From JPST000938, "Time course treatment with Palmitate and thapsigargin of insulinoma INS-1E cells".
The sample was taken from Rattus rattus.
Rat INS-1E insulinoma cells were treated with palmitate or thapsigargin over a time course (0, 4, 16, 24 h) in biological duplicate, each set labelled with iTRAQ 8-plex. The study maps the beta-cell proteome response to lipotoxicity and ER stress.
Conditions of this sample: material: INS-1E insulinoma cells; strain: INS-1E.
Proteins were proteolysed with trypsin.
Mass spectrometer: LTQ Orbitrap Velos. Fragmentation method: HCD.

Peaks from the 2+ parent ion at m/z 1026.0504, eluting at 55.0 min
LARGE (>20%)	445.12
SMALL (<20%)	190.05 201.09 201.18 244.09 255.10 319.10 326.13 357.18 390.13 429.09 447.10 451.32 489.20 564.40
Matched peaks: 190.05 -> b(1) | 255.10 -> b(2)-CH4SO | 319.10 -> b(2) | 326.13 -> b(3)-CH4SO | 357.18 -> int. LNE | 390.13 -> b(3) | 451.32 -> y(1) | 489.20 -> b(4) | 564.40 -> y(2)
ID: [+42.0106]-M[+15.9949]EAVLNELVSVEDLK[+304.2054]
Confidence: 0.90
Mods: acetylation on the N-terminus, oxidation on M1 and an iTRAQ 8-plex tag on K15 | Elemental formula: C82[13C]7H151N20[15N]O31S | Calculated mass: 2050.0811 Da | Matched intensity: 25% | Cleavages seen: 6 of 14 | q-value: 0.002 | Protein match: Mitochondrial fission 1 protein (Fis1, P84817) | Location: 1-15 | Precursor neutral mass: 2050.086 Da | Order taken from the database: L5-D13